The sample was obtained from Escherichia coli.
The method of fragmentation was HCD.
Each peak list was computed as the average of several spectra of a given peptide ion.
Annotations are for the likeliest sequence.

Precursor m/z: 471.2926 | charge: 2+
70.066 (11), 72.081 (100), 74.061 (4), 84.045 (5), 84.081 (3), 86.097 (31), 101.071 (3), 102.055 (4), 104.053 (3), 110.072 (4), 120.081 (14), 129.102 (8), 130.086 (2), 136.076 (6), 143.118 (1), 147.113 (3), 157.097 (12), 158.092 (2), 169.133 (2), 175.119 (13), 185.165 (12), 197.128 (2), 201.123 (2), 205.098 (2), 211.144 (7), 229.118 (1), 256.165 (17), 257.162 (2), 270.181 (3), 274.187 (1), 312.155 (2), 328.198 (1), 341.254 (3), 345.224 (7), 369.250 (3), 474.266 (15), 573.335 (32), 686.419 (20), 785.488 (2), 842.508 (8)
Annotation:
| m/z | ion |
|---|---|
| 175.119 | y1 +R |
| 274.187 | y2 +V |
| 345.224 | y3 +A |
| 474.266 | y4 +E |
| 573.335 | y5 +V |
| 686.419 | y6 +I |
| 785.488 | y7 +V |
| 842.508 | y8 +G |
| 157.097 | b2 +VG |
| 256.165 | b3 +V |
| 369.250 | b4 +I |
| 158.092 | y1-NH3 |
| 257.162 | y2-NH3 |
| 328.198 | y3-NH3 |
| 129.102 | a2 |
| 341.254 | a4 |
| 201.123 | VE-CO internal |
| 229.118 | VE internal |
| 270.181 | GVI internal |
| 72.081 | V immonium |
| 84.045 | E-H2O immonium |
| 86.097 | L/I immonium |
| 102.055 | E immonium |
Call: VGVIVEAVR (0.99)
Monoisotopic mass: 940.5706 Da; Intensity explained: 78%; Bonds covered: 8 of 8; Protein match: Low conductance mechanosensitive channel YnaI (ynaI, P0AEB5); Taxon: Escherichia coli